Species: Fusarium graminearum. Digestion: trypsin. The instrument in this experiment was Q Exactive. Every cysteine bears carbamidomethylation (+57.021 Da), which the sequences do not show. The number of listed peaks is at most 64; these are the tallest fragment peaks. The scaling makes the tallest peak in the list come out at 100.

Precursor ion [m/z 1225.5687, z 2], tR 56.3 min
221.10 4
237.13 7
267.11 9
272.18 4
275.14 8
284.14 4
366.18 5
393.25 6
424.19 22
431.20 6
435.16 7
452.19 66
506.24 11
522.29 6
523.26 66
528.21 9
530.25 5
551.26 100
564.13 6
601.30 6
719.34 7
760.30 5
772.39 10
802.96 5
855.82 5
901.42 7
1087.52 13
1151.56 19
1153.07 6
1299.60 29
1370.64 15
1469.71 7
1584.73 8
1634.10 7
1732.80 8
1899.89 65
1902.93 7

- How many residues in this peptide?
  Residues: 21.

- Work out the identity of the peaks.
  393.25 y3 +FVK; 522.29 y4 +E; 772.39 y6 +SY; 901.42 y7 +E; 1087.52 y8 +W; 1299.60 y10 +PD; 1370.64 y11 +A; 1469.71 y12 +V; 1584.73 y13 +D; 1899.89 y16 +PAF; 452.19 b4; 551.26 b5 +V; 719.34 b7 +PA; 1151.56 b11; 435.16 b4-NH3; 424.19 a4; 523.26 a5; 237.13 internal HV; 267.11 internal EH; 366.18 internal EHV; 431.20 internal PAFD; 528.21 internal PDWE; 601.30 internal PAFDVA

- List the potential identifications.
    GQEHVPAFDVAPDWESYEFVK (99%)

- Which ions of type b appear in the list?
  b4, b5, b7 and b11.

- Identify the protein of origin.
  Uncharacterized protein (FUG_LOCUS421355, A0A2H3HCL8, Gibberella zeae), residues 367 to 387.